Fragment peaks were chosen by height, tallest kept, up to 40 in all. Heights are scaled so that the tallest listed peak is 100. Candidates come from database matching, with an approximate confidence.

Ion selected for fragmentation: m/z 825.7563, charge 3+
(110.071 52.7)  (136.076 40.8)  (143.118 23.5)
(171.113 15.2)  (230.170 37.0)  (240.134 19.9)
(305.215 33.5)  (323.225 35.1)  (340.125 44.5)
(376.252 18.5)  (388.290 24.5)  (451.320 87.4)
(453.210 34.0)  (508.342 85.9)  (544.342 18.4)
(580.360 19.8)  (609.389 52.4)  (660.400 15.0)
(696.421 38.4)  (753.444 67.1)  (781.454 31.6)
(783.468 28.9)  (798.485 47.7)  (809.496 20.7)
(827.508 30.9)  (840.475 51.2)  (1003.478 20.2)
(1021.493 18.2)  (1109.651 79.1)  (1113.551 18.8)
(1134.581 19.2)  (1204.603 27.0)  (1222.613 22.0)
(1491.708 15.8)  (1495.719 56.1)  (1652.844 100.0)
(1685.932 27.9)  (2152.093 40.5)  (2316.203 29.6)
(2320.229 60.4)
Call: DSHLPPLSSSLSVEDASGSTGK(tmtpro)
Est. probability: 90%
Alternative assignments: none
PTMs: a TMTpro tag on K22
Mass error: +0.4 ppm
Matched intensity: 40%
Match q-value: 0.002
Source protein: Regulator of G-protein signaling 14 (Rgs14, O08773)
Position in protein: 470-491
Precursor neutral mass: 2474.247 Da
Peak identities:
(110.071 52.7)(immonium H)  (136.076 40.8)(n/a)  (143.118 23.5)(n/a)
(171.113 15.2)(n/a)  (230.170 37.0)(n/a)  (240.134 19.9)(n/a)
(305.215 33.5)(tag ion)  (323.225 35.1)(n/a)  (340.125 44.5)(b3)
(376.252 18.5)(n/a)  (388.290 24.5)(n/a)  (451.320 87.4)(y1)
(453.210 34.0)(b4)  (508.342 85.9)(y2)  (544.342 18.4)(n/a)
(580.360 19.8)(n/a)  (609.389 52.4)(y3)  (660.400 15.0)(n/a)
(696.421 38.4)(y4)  (753.444 67.1)(y5)  (781.454 31.6)(n/a)
(783.468 28.9)(n/a)  (798.485 47.7)(n/a)  (809.496 20.7)(n/a)
(827.508 30.9)(n/a)  (840.475 51.2)(y6)  (1003.478 20.2)(b10-18)
(1021.493 18.2)(b10)  (1109.651 79.1)(n/a)  (1113.551 18.8)(n/a)
(1134.581 19.2)(b11)  (1204.603 27.0)(n/a)  (1222.613 22.0)(n/a)
(1491.708 15.8)(n/a)  (1495.719 56.1)(n/a)  (1652.844 100.0)(n/a)
(1685.932 27.9)(n/a)  (2152.093 40.5)(n/a)  (2316.203 29.6)(n/a)
(2320.229 60.4)(n/a)

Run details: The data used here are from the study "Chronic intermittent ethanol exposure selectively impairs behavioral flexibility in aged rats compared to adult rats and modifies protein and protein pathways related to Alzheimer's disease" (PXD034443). Organism: Rattus norvegicus. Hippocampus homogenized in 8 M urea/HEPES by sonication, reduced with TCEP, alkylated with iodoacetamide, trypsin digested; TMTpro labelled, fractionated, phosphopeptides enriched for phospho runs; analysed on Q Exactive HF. The sample: material: hippocampus; time: young adult (8 weeks old at start); tmt mix: ethanol gavage and water gavage rats; fraction: 14. Protein cleavage by trypsin. MS used: Q Exactive HF.